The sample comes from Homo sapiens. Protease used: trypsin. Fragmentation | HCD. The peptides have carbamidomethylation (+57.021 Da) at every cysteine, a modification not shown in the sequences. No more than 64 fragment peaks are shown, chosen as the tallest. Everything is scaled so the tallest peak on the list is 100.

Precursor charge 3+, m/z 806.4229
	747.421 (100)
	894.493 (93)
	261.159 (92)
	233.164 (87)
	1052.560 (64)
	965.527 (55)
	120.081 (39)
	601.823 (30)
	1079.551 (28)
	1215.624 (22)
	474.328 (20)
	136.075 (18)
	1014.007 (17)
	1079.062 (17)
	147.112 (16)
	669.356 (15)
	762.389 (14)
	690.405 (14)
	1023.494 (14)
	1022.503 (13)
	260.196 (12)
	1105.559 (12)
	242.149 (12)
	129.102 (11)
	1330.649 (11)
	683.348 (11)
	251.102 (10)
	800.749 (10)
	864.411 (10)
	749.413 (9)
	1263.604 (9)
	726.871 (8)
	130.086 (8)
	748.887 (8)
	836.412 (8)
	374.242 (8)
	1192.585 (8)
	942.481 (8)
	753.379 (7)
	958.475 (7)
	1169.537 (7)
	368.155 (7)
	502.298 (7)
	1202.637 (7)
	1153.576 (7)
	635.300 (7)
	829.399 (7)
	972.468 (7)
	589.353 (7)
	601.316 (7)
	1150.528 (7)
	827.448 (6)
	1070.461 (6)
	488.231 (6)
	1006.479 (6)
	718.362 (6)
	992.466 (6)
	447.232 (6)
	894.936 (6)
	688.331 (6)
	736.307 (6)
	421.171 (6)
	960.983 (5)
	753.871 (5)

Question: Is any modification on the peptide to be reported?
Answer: No, none to report.

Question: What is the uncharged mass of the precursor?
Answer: Taking the proton mass 1.00728 off the m/z and then multiplying by 3 gives 2416.247 Da.

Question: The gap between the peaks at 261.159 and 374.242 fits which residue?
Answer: Taking the difference yields 113.083, in agreement with leucine or isoleucine (L/I), residue mass 113.084.

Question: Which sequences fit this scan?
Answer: IFIQKKEEADYSAFGTDTLIK, 99%

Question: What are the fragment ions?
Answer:
120.081,imm F
129.102,y_1-H2O
130.086,y_1-NH3
136.075,imm Y
147.112,y_1
233.164,a_2
242.149,internal IQ
251.102,internal YS
260.196,y_2
261.159,b_2
374.242,b_3
421.171,internal FGTD
474.328,y_4
502.298,b_4
589.353,y_5
601.823,b_10++
683.348,b_11++
690.405,y_6
718.362,b_12-NH3++
726.871,b_12++
747.421,y_7
753.379,b_13-H2O++
753.871,b_13-NH3++
762.389,b_13++
800.749,p-NH3+++
894.493,y_8
958.475,y_17++
965.527,y_9
972.468,b_17++
1022.503,y_18++
1052.560,y_10
1079.062,y_19++
1202.637,b_10
1215.624,y_11
1330.649,y_12

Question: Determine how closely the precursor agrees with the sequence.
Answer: The calculated m/z comes out at 806.4248, for an error of -2.4 ppm.

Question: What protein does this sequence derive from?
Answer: Partitioning defective 6 homolog beta (PARD6B, Q9BYG5), residues 91 to 111.